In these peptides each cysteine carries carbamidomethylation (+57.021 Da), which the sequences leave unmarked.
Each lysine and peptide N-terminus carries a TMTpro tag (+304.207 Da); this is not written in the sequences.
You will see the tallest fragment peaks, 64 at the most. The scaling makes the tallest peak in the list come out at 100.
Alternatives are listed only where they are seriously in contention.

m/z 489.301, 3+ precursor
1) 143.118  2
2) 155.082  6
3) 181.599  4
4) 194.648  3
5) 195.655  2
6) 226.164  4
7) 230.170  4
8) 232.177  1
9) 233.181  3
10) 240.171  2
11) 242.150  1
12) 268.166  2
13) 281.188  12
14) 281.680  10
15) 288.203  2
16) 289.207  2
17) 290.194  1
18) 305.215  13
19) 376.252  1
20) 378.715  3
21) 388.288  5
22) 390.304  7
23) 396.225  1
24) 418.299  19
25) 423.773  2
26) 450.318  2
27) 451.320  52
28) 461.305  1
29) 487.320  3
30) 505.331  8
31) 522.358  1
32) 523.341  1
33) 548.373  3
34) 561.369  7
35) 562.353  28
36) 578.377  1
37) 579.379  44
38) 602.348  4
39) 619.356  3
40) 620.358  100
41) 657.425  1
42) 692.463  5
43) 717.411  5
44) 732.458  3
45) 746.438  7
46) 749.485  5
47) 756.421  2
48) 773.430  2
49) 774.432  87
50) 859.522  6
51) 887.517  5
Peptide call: ISDPGLQK
Confidence in the match: 99%
Runners-up: nothing close
Modifications: only the fixed ones
Cleavages seen: 7 of 7
Residues whose order the peaks leave open: none
Fragment assignments: 451.320 is y1, 226.164 is y1++, 579.379 is y2, 290.194 is y2++, 692.463 is y3, 749.485 is y4, 423.773 is y5++, 418.299 is b1, 505.331 is b2, 620.358 is b3, 717.411 is b4, 774.432 is b5, 887.517 is b6, 561.369 is y2-H2O, 562.353 is y2-NH3, 281.680 is y2-NH3++, 732.458 is y4-NH3, 487.320 is b2-H2O, 602.348 is b3-H2O, 756.421 is b5-H2O, 390.304 is a1, 746.438 is a5, 859.522 is a6, 155.082 is internal PG, 242.150 is internal LQ, 268.166 is internal PGL, 396.225 is internal PGLQ, 305.215 is intact tag

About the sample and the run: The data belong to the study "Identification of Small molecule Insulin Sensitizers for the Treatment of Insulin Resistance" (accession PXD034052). Sample source (organism): Mus musculus. The sample: multiplex: pooled TMTpro-16plex channels of mixed experimental conditions. Digestion enzyme: trypsin. Fragment spectra were generated by HCD and measured on Orbitrap Eclipse.